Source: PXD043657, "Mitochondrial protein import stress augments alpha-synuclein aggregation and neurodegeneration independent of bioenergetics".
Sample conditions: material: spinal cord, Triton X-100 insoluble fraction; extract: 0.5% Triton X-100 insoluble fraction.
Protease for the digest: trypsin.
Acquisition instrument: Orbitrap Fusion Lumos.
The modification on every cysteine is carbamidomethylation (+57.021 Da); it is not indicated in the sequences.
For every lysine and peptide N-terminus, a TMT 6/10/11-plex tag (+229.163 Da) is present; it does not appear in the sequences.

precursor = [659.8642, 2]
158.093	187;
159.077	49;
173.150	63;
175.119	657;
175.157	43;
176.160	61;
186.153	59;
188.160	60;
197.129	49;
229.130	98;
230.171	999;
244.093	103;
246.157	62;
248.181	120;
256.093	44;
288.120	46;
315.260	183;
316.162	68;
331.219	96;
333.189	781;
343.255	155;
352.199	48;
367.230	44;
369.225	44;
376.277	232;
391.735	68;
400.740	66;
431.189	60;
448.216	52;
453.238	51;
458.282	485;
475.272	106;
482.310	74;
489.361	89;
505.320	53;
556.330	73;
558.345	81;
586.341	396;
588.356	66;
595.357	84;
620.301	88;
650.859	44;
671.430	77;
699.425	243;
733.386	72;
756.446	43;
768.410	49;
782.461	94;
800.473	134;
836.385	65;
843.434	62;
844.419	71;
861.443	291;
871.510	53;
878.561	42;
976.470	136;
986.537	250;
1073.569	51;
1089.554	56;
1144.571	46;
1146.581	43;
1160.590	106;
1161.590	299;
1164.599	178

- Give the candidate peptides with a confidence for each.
  LDQLTAN(+0.98)SAR
Posterior probability: 99%

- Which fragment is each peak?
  {"cleaved tag": 230.171, "y(3)": 333.189, "y(1)": 175.119, "b(2)": 458.282, "b(3)": 586.341, "y(8)": 861.443, "b(7)": 986.537, "b(4)": 699.425, "y(1)-NH3": 158.093, "a(1)": 315.260, "b(1)": 343.255, "y(9)": 976.470, "b(5)": 800.473, "internal DQ": 244.093, "y(2)-NH3": 229.130, "b(5)-H2O": 782.461, "y(6)": 620.301, "a(3)": 558.345, "a(4)": 671.430, "y(7)": 733.386, "y(8)-NH3": 844.419, "y(3)-NH3": 316.162, "y(8)-H2O": 843.434, "y(2)": 246.157, "y(4)-NH3": 431.189, "b(6)": 871.510, "y(4)": 448.216, "b(8)": 1073.569, "internal SA": 159.077, "internal TAN(+0.98)": 288.120, "p-H2O²⁺": 650.859}